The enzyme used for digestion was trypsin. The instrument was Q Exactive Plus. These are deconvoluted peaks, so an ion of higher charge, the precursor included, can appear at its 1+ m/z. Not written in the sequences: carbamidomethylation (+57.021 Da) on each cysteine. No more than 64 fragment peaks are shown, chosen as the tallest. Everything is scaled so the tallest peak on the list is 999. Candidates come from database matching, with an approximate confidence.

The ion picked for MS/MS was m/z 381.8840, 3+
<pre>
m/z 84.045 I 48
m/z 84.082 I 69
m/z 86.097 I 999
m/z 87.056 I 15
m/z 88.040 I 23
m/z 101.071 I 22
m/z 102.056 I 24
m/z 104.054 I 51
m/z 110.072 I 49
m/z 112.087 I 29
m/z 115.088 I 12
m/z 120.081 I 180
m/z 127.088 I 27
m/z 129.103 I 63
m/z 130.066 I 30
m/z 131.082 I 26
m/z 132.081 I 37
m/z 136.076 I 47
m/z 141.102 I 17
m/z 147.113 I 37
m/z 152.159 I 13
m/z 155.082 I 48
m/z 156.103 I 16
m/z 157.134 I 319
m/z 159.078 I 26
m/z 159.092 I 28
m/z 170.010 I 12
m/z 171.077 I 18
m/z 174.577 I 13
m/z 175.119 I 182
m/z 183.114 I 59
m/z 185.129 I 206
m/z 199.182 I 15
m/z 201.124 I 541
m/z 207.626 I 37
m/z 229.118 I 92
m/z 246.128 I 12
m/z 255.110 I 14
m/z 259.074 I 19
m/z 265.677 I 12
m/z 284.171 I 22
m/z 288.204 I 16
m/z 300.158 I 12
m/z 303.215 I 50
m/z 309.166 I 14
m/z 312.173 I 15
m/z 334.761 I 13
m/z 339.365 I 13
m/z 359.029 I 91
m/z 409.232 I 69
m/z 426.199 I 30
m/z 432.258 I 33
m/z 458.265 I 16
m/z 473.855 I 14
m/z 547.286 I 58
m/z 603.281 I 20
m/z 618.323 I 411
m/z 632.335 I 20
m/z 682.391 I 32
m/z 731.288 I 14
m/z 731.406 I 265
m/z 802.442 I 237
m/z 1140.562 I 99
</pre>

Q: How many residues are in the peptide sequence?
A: Residues: 10.

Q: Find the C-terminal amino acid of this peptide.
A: R, arginine.

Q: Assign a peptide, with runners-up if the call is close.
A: DLIALADEKR
Match probability: 0.99
Other possibilities: none

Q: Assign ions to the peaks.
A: 84.045 (Imm-E-H2O), 84.082 (Imm-K-NH3), 86.097 (Imm-L/I), 88.040 (a1+), 102.056 (Imm-E), 112.087 (Imm-R-NH3), 157.134 (internal IA-CO), 175.119 (y1+), 185.129 (internal IA), 201.124 (a2+), 207.626 (y3-H2O++), 229.118 (b2+), 300.158 (internal LAD), 303.215 (y2+), 432.258 (y3+), 458.265 (y8++), 547.286 (y4+), 618.323 (y5+), 731.406 (y6+), 802.442 (y7+)

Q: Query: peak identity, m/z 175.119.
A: The signal at m/z 175.119 is annotated y1+: the last residue (R), charge 1+.

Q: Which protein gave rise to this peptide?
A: Oxidoreductase (HWQ14_16810, A0A7H8UKJ5), residues 108 to 117.

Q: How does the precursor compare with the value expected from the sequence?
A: +0.6 ppm, based on a calculated m/z of 381.8838.